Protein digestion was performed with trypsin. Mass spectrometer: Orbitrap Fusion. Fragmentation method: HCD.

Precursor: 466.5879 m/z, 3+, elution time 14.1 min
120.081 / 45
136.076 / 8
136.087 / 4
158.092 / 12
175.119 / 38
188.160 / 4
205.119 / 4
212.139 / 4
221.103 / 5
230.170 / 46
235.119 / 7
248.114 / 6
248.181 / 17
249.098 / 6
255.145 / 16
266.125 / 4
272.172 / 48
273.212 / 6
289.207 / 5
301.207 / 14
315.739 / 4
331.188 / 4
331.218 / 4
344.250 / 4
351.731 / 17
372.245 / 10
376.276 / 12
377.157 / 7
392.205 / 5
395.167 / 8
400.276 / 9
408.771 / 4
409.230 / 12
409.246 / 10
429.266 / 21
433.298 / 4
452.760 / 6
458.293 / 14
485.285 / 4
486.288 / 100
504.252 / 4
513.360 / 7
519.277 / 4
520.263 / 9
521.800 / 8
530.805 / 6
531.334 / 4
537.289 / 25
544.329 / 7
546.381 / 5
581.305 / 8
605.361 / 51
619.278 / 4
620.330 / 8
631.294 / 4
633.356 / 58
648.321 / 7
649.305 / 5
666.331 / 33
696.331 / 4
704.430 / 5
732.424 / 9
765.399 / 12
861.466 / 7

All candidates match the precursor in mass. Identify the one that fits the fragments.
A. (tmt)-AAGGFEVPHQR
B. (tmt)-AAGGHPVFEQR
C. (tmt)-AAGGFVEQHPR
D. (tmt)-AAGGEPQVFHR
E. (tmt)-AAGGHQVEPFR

C.

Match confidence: confident, 99%
Fragment assignments:
- y1 +R, 175.119
- y2 +P, 272.172
- y3 +H, 409.230
- y3++, 205.119
- y4 +Q, 537.289
- y5 +E, 666.331
- y6 +V, 765.399
- b1 +(tmt)-A, 301.207
- b2 +A, 372.245
- b3 +G, 429.266
- b4 +G, 486.288
- b5 +F, 633.356
- b6 +V, 732.424
- b7 +E, 861.466
- y1-NH3, 158.092
- y2-NH3, 255.145
- y3-NH3, 392.205
- y4-H2O, 519.277
- y4-NH3, 520.263
- y5-H2O, 648.321
- y5-NH3, 649.305
- a1, 273.212
- a2, 344.250
- a4, 458.293
- a5, 605.361
- a6, 704.430
- HP internal, 235.119
- QH internal, 266.125
- EQH-H2O internal, 377.157
- EQH internal, 395.167
- imm. F, 120.081
- cleaved tag, 230.170